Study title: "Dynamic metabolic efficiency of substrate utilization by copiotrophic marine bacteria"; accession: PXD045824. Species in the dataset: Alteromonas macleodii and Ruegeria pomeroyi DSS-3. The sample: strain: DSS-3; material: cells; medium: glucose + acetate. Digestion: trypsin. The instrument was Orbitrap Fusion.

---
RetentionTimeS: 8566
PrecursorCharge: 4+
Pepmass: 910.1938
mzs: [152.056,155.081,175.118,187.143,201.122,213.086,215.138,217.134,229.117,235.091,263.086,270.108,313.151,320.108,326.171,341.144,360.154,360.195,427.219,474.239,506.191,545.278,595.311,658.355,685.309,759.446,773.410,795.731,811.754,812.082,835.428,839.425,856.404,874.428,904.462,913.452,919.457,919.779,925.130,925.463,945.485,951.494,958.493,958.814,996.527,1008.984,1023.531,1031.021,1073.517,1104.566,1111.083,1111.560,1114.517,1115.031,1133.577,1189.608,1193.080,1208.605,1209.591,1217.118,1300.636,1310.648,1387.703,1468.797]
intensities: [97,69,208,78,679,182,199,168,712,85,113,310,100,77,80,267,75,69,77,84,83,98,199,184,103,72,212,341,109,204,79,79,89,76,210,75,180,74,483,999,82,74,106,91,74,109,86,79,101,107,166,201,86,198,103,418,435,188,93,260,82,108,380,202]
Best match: MMMGMLAVPGDAPDTLNSKIEINEQGHVLANGQR
P(correct): 90%
Calculated mass: 3636.7521 Da
Precursor mass error: -1.6 ppm
Backbone bonds with an ion: 13 of 33
Organism: Ruegeria pomeroyi
Neutral mass: 3636.746 Da
Peak labels: 175.12 is y1+, 360.20 is y3+, 474.24 is y4+, 545.28 is y5+, 658.36 is y6+, 951.49 is y9+, 1208.61 is y11+, 839.43 is y15++, 1111.08 is y20++, 1217.12 is y22++, 811.75 is y22+++, 835.43 is y23+++, 925.13 is y26+++, 263.09 is b2+, 235.09 is a2+, 812.08 is y22+++ M+1, 925.46 is y26+++ M+1